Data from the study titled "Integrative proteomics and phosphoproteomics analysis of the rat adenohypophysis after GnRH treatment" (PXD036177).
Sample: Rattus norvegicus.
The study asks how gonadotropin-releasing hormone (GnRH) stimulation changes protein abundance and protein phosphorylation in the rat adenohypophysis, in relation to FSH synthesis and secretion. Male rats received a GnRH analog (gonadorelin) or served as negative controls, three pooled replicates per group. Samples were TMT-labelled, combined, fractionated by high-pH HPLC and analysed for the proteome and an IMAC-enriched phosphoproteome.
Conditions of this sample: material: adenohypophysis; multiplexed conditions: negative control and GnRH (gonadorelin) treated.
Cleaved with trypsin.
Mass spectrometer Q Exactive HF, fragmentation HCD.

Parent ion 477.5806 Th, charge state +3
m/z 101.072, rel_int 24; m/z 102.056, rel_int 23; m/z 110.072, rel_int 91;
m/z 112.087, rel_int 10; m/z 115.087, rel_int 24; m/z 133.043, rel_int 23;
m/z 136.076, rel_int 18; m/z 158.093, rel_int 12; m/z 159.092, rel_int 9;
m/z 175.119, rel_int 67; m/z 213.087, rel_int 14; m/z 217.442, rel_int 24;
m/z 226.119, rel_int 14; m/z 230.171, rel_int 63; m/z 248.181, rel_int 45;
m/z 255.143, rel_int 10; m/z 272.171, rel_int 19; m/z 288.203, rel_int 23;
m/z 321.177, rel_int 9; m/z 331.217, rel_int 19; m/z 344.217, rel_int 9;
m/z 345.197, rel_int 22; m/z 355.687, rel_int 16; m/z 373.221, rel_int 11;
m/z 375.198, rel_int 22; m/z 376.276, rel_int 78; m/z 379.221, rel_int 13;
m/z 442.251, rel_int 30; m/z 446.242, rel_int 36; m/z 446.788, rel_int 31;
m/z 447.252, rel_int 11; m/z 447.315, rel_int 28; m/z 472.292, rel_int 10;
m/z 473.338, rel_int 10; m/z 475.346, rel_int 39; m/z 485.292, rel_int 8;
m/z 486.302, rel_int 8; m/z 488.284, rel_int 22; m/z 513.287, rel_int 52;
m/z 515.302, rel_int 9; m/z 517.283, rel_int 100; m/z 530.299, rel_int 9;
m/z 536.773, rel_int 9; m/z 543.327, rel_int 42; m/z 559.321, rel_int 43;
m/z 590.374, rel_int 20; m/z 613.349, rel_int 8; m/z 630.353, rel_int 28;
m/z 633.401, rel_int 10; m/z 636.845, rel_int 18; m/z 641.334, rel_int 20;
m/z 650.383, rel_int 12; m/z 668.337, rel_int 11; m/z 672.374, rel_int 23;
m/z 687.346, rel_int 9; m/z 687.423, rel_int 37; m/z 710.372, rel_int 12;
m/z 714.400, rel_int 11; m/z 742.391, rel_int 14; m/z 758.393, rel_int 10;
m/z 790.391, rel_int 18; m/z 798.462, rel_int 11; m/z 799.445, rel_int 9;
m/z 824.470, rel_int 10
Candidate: (+229.16)-DPAQC(+57.02)AAIAER, probability 0.99
Mods: a TMT 6/10/11-plex tag on the N-terminus and carbamidomethylation on C5
Elemental formula: C56[13C]4H100N17[15N]O20S
Intensity explained: 31%
Residues whose order the peaks leave open: A9-E10
Explained peaks:
ion	m/z
y1	175.119
whole tag	230.171
b3	513.287
y5	559.321
b2	442.251
y6	630.353
imm Q	101.072
imm E	102.056
imm C(cam)	133.043
y4	488.284
y3	375.198
b1	345.197
y7	790.391
y1-NH3	158.093
imm R-NH3	112.087
a3	485.292